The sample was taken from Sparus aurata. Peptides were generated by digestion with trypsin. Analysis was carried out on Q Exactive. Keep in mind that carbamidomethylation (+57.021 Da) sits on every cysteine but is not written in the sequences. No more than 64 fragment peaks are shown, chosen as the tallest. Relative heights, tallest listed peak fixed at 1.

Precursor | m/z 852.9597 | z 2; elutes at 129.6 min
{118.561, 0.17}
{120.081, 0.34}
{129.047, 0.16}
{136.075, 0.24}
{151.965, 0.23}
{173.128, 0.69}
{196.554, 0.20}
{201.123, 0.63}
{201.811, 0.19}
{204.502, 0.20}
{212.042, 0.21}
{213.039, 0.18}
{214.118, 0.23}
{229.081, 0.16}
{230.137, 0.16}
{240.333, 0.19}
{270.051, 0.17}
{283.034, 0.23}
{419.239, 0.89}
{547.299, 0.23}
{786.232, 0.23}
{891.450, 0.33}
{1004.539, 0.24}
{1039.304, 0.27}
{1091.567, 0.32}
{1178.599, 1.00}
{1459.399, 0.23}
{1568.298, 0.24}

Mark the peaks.
419.239 is y3 | 547.299 is y4 | 891.450 is y7 | 1004.539 is y8 | 1091.567 is y9 | 1178.599 is y10 | 201.123 is b2 | 173.128 is a2 | 214.118 is internal-VN | 120.081 is Imm-F

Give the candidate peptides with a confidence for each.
{"TVVNISSLCALQPFR": 0.99}

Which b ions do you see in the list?
b2.